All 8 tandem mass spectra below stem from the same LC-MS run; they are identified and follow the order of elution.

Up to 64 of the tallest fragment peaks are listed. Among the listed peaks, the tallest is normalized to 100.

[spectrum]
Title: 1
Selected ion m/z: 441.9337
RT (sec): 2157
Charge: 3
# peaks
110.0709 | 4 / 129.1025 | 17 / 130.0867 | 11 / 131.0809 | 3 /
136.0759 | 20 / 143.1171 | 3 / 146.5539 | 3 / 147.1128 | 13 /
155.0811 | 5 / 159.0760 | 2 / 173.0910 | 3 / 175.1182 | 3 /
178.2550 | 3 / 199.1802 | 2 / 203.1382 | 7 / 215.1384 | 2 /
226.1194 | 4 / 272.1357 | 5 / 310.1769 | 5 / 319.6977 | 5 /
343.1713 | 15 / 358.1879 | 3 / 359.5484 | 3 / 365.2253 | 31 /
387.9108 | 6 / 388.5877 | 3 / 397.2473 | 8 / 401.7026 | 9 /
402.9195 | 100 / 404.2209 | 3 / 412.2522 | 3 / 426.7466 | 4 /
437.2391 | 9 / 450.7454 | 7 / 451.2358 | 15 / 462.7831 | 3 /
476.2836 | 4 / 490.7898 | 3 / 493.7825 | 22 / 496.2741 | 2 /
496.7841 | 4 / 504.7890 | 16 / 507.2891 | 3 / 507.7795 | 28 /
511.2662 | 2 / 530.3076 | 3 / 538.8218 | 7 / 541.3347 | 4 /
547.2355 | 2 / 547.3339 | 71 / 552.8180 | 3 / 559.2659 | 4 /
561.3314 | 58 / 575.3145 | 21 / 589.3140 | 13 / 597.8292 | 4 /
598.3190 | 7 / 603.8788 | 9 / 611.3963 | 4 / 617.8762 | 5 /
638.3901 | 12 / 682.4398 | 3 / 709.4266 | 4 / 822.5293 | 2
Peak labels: 203.1382 y_2 +IA, 272.1357 b_2 +RD, 343.1713 b_3 +A, 511.2662 b_5 +PA, 426.7466 b_8(2+) +GRK, 476.2836 b_9(2+) +V, 504.7890 b_10(2+) +G, 561.3314 b_11(2+) +L, 617.8762 b_12(2+) +I, 496.2741 b_10-17(2+), 552.8180 b_11-17(2+)
Assignment: RDAPAGRKVGLIA (very strong, 99%)
Precursor error: +0.8 ppm; Share of listed intensity explained: 18%; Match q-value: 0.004; Observed mass: 1322.779 Da

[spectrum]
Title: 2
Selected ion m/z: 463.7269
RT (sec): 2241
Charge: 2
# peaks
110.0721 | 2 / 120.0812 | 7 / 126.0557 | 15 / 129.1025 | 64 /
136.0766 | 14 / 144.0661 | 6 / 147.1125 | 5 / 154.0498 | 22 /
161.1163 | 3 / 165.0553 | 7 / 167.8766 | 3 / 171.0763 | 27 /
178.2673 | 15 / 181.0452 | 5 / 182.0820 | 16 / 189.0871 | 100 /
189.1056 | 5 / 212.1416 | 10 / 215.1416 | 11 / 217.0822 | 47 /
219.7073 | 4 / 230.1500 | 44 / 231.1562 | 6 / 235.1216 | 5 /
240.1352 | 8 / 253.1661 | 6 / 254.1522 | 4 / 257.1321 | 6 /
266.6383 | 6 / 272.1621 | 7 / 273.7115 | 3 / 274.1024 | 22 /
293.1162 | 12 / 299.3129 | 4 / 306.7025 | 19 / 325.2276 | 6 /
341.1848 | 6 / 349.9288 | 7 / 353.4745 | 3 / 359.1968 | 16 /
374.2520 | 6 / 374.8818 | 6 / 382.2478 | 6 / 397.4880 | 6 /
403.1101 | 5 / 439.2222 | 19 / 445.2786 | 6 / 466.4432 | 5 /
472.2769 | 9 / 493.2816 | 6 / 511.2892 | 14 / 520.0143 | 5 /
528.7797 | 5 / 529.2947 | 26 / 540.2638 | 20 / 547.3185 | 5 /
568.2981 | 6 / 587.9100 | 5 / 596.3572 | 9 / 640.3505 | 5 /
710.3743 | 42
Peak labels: 182.0820 y_1 +Y, 439.2222 y_3 +KE, 540.2638 y_4 +T, 710.3743 y_6 +GL, 217.0822 b_2 +SE, 274.1024 b_3 +G, 293.1162 y_2-18, 189.0871 a_2, 254.1522 GLT-18 internal, 272.1621 GLT internal, 472.2769 LTKE internal, 136.0766 Imm-Y
Assignment: SEGLTKEY (very strong, 98%)
Precursor error: -0.0 ppm; Share of listed intensity explained: 39%; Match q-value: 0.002; Observed mass: 925.439 Da

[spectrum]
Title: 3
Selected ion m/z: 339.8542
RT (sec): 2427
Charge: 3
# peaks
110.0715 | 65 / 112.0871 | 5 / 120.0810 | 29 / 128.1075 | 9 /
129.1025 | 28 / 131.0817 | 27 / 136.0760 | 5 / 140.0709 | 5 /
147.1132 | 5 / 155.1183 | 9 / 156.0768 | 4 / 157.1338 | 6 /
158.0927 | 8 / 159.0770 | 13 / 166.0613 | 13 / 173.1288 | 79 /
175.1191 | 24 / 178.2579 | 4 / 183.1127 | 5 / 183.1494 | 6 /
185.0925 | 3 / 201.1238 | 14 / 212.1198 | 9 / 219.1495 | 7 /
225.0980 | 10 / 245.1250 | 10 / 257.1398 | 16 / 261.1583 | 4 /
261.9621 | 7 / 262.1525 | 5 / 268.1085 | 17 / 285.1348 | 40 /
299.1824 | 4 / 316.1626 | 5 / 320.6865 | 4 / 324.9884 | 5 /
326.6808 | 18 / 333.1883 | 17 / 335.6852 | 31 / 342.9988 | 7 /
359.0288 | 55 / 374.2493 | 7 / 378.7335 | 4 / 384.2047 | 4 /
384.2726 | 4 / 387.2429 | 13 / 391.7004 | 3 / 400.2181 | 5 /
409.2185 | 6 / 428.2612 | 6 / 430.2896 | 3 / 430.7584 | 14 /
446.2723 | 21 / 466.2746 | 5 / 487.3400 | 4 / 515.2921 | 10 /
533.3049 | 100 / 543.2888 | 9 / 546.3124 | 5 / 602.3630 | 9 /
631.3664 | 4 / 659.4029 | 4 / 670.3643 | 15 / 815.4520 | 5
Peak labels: 175.1191 y_1 +R, 262.1525 y_2 +S, 333.1883 y_3 +A, 446.2723 y_4 +L, 533.3049 y_5 +S, 670.3643 y_6 +H, 335.6852 y_6(2+), 409.2185 y_7(2+) +F, 201.1238 b_2 +TV, 158.0927 y_1-17, 245.1250 y_2-17, 316.1626 y_3-17, 428.2612 y_4-18, 515.2921 y_5-18, 326.6808 y_6-18(2+), 400.2181 y_7-18(2+), 183.1127 b_2-18, 173.1288 a_2, 131.0817 AS-28 internal, 159.0770 AS internal, 225.0980 HS internal, 257.1398 FH-28 internal, 285.1348 FH internal, 384.2047 VFH internal, 110.0715 Imm-H, 112.0871 Imm-R-17, 120.0810 Imm-F
Assignment: TVFHSLASR (very strong, 99%)
Precursor error: +0.4 ppm; Share of listed intensity explained: 66%; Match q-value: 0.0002; Observed mass: 1016.541 Da

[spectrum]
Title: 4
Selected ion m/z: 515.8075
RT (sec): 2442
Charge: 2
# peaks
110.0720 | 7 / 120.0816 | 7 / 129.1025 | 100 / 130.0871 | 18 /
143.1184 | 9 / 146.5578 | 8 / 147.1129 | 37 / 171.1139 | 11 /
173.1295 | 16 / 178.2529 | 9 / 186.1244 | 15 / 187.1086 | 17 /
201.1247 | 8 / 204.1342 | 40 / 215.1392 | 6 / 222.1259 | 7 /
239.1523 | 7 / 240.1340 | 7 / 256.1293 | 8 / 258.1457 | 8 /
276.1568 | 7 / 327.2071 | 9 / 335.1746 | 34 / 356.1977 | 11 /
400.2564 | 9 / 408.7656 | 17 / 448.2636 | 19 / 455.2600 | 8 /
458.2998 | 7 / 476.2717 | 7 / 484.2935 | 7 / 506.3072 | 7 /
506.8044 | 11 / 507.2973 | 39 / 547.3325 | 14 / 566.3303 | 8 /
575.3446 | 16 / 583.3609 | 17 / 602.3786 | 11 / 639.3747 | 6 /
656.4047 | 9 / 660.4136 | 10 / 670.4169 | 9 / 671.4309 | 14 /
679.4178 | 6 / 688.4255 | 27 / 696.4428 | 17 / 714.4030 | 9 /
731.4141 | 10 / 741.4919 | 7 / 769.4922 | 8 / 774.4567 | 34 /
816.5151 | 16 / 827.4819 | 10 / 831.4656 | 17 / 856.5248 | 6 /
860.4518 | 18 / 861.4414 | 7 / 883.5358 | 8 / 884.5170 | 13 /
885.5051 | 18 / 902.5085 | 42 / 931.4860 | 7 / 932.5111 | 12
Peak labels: 147.1129 y_1 +K, 204.1342 y_2 +G, 335.1746 y_3 +M, 448.2636 y_4 +I, 547.3325 y_5 +V, 660.4136 y_6 +L, 774.4567 y_7 +N, 902.5085 y_8 +Q, 484.2935 b_4, 583.3609 b_5 +V, 696.4428 b_6 +I, 827.4819 b_7 +M, 884.5170 b_8 +G, 129.1025 y_1-18, 130.0871 y_1-17, 186.1244 y_2-18, 187.1086 y_2-17, 239.1523 b_2-18, 240.1340 b_2-17, 566.3303 b_5-17, 679.4178 b_6-17, 506.8044 parent-18(2+), 507.2973 parent-17(2+), 455.2600 QNLV internal
Assignment: KQNLVIMGK (very strong, 99%)
Precursor error: -0.0 ppm; Share of listed intensity explained: 56%; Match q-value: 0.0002; Observed mass: 1029.600 Da

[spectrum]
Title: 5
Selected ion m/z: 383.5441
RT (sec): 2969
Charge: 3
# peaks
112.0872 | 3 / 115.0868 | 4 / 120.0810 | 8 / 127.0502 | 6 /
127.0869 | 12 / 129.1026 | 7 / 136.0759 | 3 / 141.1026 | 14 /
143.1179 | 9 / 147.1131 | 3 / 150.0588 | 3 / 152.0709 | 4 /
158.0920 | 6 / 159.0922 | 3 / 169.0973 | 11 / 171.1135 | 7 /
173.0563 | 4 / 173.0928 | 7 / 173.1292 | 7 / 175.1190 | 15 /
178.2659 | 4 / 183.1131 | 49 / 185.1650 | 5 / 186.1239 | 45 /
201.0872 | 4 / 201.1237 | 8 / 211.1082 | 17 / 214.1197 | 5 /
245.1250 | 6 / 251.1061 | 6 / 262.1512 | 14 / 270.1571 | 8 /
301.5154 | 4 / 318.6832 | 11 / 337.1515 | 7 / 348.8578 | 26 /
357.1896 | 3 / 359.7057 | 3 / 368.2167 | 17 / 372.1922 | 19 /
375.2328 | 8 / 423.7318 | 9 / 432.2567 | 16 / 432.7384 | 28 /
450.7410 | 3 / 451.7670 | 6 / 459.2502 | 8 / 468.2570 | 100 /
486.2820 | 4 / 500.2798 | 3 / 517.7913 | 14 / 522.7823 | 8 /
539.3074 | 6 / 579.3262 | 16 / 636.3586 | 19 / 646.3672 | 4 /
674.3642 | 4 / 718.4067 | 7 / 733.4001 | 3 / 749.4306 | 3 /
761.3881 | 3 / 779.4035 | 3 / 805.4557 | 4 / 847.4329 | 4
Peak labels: 175.1190 y_1 +R, 262.1512 y_2 +S, 375.2328 y_3 +I, 432.2567 y_4 +G, 579.3262 y_5 +F, 368.2167 y_6(2+) +R, 432.7384 y_7(2+) +E, 468.2570 y_8(2+) +A, 517.7913 y_9(2+) +V, 214.1197 b_2 +NV, 158.0920 y_1-17, 245.1250 y_2-17, 718.4067 y_6-17, 359.7057 y_6-17(2+), 423.7318 y_7-18(2+), 459.2502 y_8-18(2+), 186.1239 a_2, 143.1179 VA-28 internal, 171.1135 VA internal, 173.0928 AE-28 internal, 173.1292 IS-28 internal, 183.1131 IS-18 internal, 201.0872 AE internal, 201.1237 IS internal, 357.1896 AER internal, 112.0872 Imm-R-17, 120.0810 Imm-F
Assignment: NVAERFGISR (very strong, 99%)
Precursor error: +0.6 ppm; Share of listed intensity explained: 62%; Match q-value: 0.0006; Observed mass: 1147.610 Da

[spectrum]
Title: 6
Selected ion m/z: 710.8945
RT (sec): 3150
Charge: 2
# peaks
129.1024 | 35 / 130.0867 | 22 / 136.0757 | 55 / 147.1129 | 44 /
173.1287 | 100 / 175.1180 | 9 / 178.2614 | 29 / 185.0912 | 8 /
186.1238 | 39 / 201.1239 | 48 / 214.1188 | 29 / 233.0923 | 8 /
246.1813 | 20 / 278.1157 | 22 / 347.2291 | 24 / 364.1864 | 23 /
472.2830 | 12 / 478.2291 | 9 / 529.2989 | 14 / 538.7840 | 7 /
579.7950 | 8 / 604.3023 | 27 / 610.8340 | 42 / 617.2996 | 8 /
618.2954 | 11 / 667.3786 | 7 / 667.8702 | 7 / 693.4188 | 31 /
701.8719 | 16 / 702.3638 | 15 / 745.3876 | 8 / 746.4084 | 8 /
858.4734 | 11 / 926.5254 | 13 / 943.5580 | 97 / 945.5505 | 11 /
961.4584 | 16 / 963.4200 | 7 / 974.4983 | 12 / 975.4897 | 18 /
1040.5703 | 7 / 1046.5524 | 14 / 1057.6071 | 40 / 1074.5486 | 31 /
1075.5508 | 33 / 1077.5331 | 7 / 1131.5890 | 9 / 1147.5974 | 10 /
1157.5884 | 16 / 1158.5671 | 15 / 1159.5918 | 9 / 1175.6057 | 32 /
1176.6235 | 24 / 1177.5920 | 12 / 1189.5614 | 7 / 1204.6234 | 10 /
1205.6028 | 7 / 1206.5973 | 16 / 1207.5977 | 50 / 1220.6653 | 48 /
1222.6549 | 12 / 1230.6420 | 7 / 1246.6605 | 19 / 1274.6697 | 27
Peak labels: 147.1129 y_1 +K, 246.1813 y_2 +V, 347.2291 y_3 +T, 943.5580 y_8, 472.2830 y_8(2+), 1057.6071 y_9 +N, 529.2989 y_9(2+), 1220.6653 y_10 +Y, 610.8340 y_10(2+), 667.3786 y_11(2+) +I, 201.1239 b_2 +SI, 364.1864 b_3 +Y, 478.2291 b_4 +N, 1074.5486 b_9, 1175.6057 b_10 +T, 1274.6697 b_11 +V, 129.1024 y_1-18, 130.0867 y_1-17, 926.5254 y_8-17, 1040.5703 y_9-17, 1157.5884 b_10-18, 579.7950 b_10-17(2+), 173.1287 a_2, 278.1157 YN internal, 136.0757 Imm-Y, 1075.5508 b_9 13C
Assignment: SIYNPERTITVK (very strong, 99%)
Precursor error: +1.6 ppm; Share of listed intensity explained: 60%; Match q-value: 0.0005; Observed mass: 1419.774 Da

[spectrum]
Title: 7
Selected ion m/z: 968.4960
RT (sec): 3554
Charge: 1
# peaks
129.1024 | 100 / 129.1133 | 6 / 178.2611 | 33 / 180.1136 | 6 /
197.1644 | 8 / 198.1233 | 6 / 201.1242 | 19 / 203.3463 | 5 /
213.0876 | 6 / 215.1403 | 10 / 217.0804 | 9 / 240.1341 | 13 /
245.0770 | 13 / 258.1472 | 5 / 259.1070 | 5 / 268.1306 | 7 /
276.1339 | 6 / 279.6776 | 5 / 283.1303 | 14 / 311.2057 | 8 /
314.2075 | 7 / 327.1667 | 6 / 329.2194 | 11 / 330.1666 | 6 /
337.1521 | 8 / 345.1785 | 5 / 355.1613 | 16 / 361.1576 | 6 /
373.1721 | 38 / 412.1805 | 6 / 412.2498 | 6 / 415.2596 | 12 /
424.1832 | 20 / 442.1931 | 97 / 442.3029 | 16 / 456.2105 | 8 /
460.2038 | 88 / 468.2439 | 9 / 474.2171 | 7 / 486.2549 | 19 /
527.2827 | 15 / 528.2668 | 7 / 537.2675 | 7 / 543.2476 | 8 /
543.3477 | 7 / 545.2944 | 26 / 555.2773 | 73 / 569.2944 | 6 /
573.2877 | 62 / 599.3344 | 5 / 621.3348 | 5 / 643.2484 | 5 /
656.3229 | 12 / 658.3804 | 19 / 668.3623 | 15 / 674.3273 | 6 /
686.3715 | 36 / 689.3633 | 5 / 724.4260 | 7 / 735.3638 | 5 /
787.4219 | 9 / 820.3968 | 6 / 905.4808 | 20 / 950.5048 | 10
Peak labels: 283.1303 y_2 +TY, 724.4260 y_6, 245.0770 b_2 +DE, 373.1721 b_3 +K, 460.2038 b_4 +S, 573.2877 b_5 +I, 686.3715 b_6 +I, 787.4219 b_7 +T, 442.1931 b_4-18, 555.2773 b_5-18, 668.3623 b_6-18, 217.0804 a_2, 345.1785 a_3, 545.2944 a_5, 658.3804 a_6, 201.1242 SI internal, 215.1403 IT internal, 240.1341 EK-18 internal, 258.1472 EK internal, 311.2057 KSI-18 internal, 314.2075 SII internal, 329.2194 KSI internal, 442.3029 KSII internal
Assignment: DEKSIITY (very strong, 99%)
Precursor error: +2.6 ppm; Share of listed intensity explained: 57%; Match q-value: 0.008; Observed mass: 967.489 Da

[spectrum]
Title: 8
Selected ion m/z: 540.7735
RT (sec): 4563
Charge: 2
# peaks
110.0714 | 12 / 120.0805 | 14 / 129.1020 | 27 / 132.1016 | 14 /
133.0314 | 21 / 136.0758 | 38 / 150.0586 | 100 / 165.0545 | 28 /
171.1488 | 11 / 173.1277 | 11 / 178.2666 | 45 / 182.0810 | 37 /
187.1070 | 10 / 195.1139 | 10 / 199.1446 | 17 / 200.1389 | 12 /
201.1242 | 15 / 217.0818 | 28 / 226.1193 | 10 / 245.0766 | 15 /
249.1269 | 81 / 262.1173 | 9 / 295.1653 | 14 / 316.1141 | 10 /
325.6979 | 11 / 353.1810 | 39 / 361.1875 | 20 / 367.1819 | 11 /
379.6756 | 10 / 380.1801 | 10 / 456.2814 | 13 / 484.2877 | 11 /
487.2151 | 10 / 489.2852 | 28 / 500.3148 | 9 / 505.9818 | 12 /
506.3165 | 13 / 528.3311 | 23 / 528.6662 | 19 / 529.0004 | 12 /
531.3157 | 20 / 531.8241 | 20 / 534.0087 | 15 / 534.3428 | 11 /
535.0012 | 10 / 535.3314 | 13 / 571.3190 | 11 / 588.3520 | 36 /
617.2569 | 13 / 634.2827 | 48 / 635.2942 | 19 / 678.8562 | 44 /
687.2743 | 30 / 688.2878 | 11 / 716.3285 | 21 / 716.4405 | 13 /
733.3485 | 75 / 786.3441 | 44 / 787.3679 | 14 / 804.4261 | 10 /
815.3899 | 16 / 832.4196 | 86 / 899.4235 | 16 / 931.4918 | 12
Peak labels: 150.0586 y_1 +M, 249.1269 y_2 +V, 245.0766 b_2 +DE, 487.2151 b_4 +KN, 634.2827 b_5 +F, 733.3485 b_6 +V, 367.1819 b_6(2+), 832.4196 b_7 +V, 931.4918 b_8 +V, 617.2569 b_5-17, 716.3285 b_6-17, 815.3899 b_7-17, 217.0818 a_2, 804.4261 a_7, 361.1875 NFV internal, 489.2852 KNFV internal, 120.0805 Imm-F
Assignment: DEKNFVVVM (very strong, 99%)
Precursor error: +0.3 ppm; Share of listed intensity explained: 41%; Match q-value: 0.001; Observed mass: 1079.532 Da

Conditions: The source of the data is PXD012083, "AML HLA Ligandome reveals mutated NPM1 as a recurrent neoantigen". The specimen is from Homo sapiens. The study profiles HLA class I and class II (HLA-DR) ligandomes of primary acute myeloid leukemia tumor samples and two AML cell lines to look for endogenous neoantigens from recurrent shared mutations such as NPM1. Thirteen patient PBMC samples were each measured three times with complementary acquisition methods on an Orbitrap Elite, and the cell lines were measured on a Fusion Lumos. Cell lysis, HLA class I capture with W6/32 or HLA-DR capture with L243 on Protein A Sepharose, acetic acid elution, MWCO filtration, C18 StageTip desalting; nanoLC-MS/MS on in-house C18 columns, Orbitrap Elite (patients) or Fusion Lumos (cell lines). Recorded for this sample: clinical group: acute myeloid leukemia; extract: HLA-bound peptides (immunoprecipitation). The samples were not digested with a protease. The fragments were produced by HCD.